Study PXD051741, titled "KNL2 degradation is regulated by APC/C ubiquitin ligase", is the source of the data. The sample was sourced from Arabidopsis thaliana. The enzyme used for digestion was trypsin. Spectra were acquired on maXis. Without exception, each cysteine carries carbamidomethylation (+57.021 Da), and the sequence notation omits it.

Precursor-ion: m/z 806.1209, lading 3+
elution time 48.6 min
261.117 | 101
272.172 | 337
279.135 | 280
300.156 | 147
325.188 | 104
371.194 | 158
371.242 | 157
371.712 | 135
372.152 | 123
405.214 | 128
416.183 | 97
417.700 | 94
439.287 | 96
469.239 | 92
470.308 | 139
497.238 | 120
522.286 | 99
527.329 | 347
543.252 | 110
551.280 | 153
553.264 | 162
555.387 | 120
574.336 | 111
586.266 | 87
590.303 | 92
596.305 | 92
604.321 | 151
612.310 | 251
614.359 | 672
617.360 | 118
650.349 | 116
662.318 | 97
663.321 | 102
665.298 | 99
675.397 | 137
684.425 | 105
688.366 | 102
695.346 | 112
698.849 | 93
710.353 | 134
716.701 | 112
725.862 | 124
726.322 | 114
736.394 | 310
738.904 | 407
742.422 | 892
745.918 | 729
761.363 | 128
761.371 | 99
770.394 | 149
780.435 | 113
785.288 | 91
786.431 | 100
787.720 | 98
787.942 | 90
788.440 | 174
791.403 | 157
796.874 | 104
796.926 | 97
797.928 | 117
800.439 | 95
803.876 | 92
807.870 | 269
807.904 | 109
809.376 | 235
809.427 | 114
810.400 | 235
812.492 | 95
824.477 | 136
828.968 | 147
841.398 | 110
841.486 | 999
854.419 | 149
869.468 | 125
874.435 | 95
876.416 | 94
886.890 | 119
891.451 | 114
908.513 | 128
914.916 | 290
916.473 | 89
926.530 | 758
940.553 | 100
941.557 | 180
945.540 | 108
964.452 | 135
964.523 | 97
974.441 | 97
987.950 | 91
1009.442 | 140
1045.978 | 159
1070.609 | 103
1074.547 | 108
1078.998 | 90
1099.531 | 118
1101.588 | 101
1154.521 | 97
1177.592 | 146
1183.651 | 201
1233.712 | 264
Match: KLLSIEQNPPINEVVQSGVVPR, very strong, 99%
PTMs: none | Chemical formula: C107H182N30O33 | Calculated monoisotopic mass: 2415.3486 Da | Mass error: -3.2 ppm | Explained intensity: 45% | Bonds covered: 13 of 21 | Precursor neutral mass: 2415.341 Da
Marked peaks:
272.172	y2
371.242	y3
470.308	y4
527.329	y5
614.359	y6
742.422	y7
371.712	y7²⁺
841.486	y8
940.553	y9
1183.651	y11
745.918	y14²⁺
555.387	b5
684.425	b6
812.492	b7
926.530	b8
1233.712	b11
617.360	b11²⁺
738.904	b13²⁺
788.440	b14²⁺
908.513	b8-H2O
828.968	b15-H2O²⁺
800.439	parent-NH3³⁺
325.188	PIN internal
371.194	IEQ internal
372.152	EQN internal
551.280	PPINE internal
650.349	PPINEV internal